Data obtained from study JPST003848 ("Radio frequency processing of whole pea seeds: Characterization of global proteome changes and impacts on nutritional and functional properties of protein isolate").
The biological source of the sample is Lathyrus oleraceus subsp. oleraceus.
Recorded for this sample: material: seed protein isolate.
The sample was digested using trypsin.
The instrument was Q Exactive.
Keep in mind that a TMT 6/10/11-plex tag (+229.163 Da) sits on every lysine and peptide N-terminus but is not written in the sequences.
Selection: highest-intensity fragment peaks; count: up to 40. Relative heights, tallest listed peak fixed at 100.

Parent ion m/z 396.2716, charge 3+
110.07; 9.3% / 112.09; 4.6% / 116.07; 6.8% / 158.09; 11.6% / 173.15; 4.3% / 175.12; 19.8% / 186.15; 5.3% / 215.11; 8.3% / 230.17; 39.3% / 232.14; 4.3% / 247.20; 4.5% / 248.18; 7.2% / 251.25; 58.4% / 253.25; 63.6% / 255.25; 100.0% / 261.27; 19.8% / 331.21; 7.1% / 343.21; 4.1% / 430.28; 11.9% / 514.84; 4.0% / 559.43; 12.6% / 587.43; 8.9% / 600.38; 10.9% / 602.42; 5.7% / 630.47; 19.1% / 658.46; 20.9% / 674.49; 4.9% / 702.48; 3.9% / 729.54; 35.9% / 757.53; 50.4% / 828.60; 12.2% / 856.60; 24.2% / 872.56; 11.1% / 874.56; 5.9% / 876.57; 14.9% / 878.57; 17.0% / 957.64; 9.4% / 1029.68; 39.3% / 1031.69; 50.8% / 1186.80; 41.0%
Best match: KAVVVGR
Probability: 0.99
Chemical formula: C48[13C]8H101N13[15N]2O12
Monoisotopic mass: 1185.7963 Da
Matched intensity: 43%
Bond coverage: 6 of 6
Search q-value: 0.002
Neutral mass: 1185.793 Da
Peak identities:
| m/z | ion |
|---|---|
| 112.09 | R-NH3 immonium |
| 158.09 | y_1-NH3 |
| 175.12 | y_1 |
| 215.11 | y_2-NH3 |
| 230.17 | cleaved tag |
| 232.14 | y_2 |
| 331.21 | y_3 |
| 430.28 | y_4 |
| 559.43 | a_1 |
| 587.43 | b_1 |
| 600.38 | y_6 |
| 630.47 | a_2 |
| 658.46 | b_2 |
| 729.54 | a_3 |
| 757.53 | b_3 |
| 828.60 | a_4 |
| 856.60 | b_4 |
| 1186.80 | prec |